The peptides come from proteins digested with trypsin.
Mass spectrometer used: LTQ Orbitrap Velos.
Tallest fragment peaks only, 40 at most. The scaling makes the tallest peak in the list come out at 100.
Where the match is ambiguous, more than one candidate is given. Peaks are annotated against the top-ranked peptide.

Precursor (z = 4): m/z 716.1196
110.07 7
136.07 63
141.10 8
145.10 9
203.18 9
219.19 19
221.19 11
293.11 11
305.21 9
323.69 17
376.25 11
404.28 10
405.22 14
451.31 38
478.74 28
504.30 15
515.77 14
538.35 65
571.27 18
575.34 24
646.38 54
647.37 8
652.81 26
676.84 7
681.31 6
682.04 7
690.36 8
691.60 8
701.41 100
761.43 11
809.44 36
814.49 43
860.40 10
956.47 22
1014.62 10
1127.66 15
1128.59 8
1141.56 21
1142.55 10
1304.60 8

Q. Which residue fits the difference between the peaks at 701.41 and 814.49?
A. Peak-to-peak difference 113.08; matches leucine or isoleucine (L/I), residue mass 113.08.

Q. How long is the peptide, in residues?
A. The peptide is 22 residues long.

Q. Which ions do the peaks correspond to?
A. 451.31 y1 | 538.35 y2 | 701.41 y3 | 814.49 y4 | 1014.62 y6 | 376.25 b1 | 504.30 b3 | 575.34 b4 | 646.38 b5 | 809.44 b6 | 956.47 b7 | 1141.56 b9 | 1304.60 b10 | 136.07 imm Y | 305.21 cleaved tag

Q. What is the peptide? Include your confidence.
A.
1. [iTRAQ8plex]-AGAAAYM[Oxidation]GQYEAQSGASLIYSK[iTRAQ8plex], probability 99%

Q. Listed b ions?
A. b1, b3, b4, b5, b6, b7, b9 and b10.

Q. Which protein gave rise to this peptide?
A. Carboxy-lyase (PHATRDRAFT_56476, B7G2T9), residues 102 to 123.

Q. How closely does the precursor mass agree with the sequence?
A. The calculated m/z equals 716.1204; accordingly, the error equals -1.2 ppm.